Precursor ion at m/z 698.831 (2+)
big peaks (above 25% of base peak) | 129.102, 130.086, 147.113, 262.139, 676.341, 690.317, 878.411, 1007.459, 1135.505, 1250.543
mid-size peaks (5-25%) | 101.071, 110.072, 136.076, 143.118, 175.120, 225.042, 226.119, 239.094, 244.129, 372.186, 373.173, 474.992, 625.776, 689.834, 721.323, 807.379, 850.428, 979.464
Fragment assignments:
mz,ion
147.113,y1
262.139,y2
721.323,y6
676.341,b5
807.379,b6
878.411,b7
1007.459,b8
1250.543,b10
625.776,b10²⁺
129.102,y1-H2O
130.086,y1-NH3
244.129,y2-H2O
372.186,y3-H2O
373.173,y3-NH3
979.464,a8
690.317,prec-NH3²⁺
101.071,imm. Q
Potential peptides:
  KRFEDMAEQDK 99%
Calculated mass: 1395.6453 Da
Matched intensity: 79%
Bonds covered: 6 of 10

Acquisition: The biological source of the sample is Dreissena polymorpha. Enzyme: trypsin. Note that the instrument was Q Exactive.